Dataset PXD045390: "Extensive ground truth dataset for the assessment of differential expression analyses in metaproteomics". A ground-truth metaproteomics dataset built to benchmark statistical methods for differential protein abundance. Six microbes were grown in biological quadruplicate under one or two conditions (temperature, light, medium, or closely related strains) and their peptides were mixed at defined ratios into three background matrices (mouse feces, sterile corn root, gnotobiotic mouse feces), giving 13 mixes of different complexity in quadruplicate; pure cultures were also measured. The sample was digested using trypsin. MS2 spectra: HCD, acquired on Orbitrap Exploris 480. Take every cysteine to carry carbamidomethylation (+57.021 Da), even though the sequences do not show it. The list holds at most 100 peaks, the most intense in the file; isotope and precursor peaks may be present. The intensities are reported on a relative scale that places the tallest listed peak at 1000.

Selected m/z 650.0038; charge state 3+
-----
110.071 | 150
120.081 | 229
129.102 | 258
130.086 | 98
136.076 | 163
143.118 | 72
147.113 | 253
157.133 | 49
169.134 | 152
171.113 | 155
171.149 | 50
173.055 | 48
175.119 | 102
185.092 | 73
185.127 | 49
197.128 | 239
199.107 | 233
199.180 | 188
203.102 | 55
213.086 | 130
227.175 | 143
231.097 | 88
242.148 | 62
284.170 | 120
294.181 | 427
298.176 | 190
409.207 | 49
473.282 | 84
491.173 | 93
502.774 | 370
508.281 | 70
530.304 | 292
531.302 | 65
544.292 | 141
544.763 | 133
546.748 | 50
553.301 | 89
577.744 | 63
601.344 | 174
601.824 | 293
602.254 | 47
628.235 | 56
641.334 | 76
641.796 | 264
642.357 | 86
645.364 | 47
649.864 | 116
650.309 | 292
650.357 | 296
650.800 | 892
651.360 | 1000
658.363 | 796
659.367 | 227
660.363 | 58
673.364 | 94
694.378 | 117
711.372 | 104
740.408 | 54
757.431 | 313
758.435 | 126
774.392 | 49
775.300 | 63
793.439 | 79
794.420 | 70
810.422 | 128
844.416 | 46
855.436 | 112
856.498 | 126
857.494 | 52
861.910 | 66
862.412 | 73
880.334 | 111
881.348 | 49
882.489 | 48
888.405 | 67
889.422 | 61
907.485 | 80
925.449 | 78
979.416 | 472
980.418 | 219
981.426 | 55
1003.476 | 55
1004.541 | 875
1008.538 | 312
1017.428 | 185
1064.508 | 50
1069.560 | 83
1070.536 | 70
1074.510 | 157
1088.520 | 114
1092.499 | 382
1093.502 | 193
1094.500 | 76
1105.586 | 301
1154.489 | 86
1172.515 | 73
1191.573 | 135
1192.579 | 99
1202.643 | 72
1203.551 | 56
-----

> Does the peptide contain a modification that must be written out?
Nope.

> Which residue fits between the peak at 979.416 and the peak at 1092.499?
That is a gap of 113.083, so it matches leucine or isoleucine (L/I) (residue mass 113.084).

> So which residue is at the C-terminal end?
Arginine, R.

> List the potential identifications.
YVDHSYDVIVVGAGGAGLR
Est. probability: 0.99

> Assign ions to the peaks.
immonium H (110.071) | immonium Y (136.076) | y1 (175.119) | AGL internal (242.148) | y5 (473.282) | y6 (530.304) | b9++ (546.748) | y7 (601.344) | b5 (602.254) | y8-NH3 (641.334) | y8 (658.363) | y8 13C (659.367) | y9-NH3 (740.408) | y9 (757.431) | y9 13C (758.435) | y10 (856.498) | y10 13C (857.494) | b8 (979.416) | b8 13C (980.418) | b8 13C2 (981.426) | a9 (1064.508) | b9 (1092.499) | b9 13C (1093.502) | b9 13C2 (1094.500) | b10 (1191.573) | b10 13C (1192.579)

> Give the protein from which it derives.
Succinate dehydrogenase flavoprotein subunit (sdhA, Q1MAV5, Rhizobium johnstonii), residues 15 to 33 (shared; other genes: 15).

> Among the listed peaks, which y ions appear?
y1, y5, y6, y7, y8, y9 and y10.

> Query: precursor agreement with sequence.
Calculated m/z: 650.0023; error: +2.3 ppm.